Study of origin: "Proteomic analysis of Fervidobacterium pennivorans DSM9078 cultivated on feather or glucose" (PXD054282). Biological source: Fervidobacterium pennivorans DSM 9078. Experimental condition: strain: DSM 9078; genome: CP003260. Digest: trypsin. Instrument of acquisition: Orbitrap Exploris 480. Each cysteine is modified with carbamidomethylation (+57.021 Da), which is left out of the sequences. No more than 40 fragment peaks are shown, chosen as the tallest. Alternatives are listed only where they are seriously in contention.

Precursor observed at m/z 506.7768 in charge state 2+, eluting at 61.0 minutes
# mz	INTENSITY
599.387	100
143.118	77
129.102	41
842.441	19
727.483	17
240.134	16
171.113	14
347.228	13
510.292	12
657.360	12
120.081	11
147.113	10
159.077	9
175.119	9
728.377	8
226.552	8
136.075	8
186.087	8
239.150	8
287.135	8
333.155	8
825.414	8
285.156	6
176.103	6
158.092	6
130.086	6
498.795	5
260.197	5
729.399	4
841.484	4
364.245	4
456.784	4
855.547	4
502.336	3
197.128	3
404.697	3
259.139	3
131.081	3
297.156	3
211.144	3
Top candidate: GLNAFYSIK - 0.99
Mods: none
Chemical formula: C48H73N11O13
Monoisotopic mass: 1011.5389 Da
Precursor error: +0.1 ppm
Matched intensity: 50%
Cleavages seen: 7 of 8
Source protein: Enolase (eno, H9UEN1)
Protein's organism: Fervidobacterium pennivorans
Precursor neutral mass: 1011.539 Da
Order not fixed by the main ion series: G1-L2
Peak labels: 147.113 is y1 +K | 260.197 is y2 +I | 347.228 is y3 +S | 510.292 is y4 +Y | 657.360 is y5 +F | 842.441 is y7 +NA | 171.113 is b2 +GL | 285.156 is b3 +N | 129.102 is y1-H2O | 130.086 is y1-NH3 | 825.414 is y7-NH3 | 143.118 is a2 | 333.155 is int NAF | 120.081 is imm F | 136.075 is imm Y